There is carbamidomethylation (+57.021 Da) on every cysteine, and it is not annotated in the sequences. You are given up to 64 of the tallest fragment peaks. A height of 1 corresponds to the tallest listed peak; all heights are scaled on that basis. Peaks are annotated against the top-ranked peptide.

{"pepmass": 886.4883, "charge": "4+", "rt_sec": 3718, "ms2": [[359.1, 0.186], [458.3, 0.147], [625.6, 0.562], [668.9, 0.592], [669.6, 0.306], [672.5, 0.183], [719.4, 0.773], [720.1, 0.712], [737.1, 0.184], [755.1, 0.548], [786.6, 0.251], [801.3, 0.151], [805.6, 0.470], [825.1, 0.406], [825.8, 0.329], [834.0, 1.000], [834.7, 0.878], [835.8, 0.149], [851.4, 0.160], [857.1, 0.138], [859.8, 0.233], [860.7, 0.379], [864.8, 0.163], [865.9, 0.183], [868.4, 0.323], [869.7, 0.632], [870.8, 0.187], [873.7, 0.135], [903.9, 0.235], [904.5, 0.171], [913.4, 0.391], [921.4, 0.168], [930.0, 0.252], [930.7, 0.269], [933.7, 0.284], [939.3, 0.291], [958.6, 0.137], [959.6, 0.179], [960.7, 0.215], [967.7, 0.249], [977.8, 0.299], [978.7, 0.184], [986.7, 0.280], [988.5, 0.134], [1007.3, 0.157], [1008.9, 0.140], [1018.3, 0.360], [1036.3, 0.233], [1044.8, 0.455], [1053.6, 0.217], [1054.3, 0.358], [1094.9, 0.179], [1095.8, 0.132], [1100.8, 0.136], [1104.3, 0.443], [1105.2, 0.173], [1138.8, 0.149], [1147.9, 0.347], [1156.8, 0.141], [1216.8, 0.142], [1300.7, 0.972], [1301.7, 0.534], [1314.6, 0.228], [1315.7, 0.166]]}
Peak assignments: y12^2 (625.6) | y13^2 (668.9) | y14^2 (719.4) | y15^2 (755.1) | y16^2 (805.6) | y17^2 (834.0) | y18^2 (869.7) | y19^2 (913.4) | y20^2 (986.7) | y21^2 (1036.3) | y22^2 (1100.8) | b12^2 (672.5) | b13^2 (737.1) | b14^2 (786.6) | b17^2 (939.3) | b18^2 (967.7) | b19^2 (1018.3) | b20^2 (1053.6) | b21^2 (1104.3) | b22^2 (1147.9) | b17-H2O^2 (930.0) | b18-H2O^2 (958.6) | b22-H2O^2 (1138.8)
Suggested sequence: RFDLQATALTLLEVFSAGTATSPAGALPRPTLTR
Estimated confidence: 90%
Other contenders: nothing close
Modified residues: none | Chemical formula: C158H260N44O48 | Precursor error: -0.4 ppm | Bonds covered: 11 of 33 | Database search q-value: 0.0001 | Protein's organism: Chlamydomonas reinhardtii | Order taken from the database: R1-L12, P23-R34

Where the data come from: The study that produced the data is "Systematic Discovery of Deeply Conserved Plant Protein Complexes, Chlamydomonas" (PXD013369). Species sampled: Chlamydomonas reinhardtii. Sample conditions: run type: fraction series; material: whole cells; fraction: 50. Proteins were digested with trypsin. Method used for fragmentation: CID. Fragment tolerance: 0.5 m/z.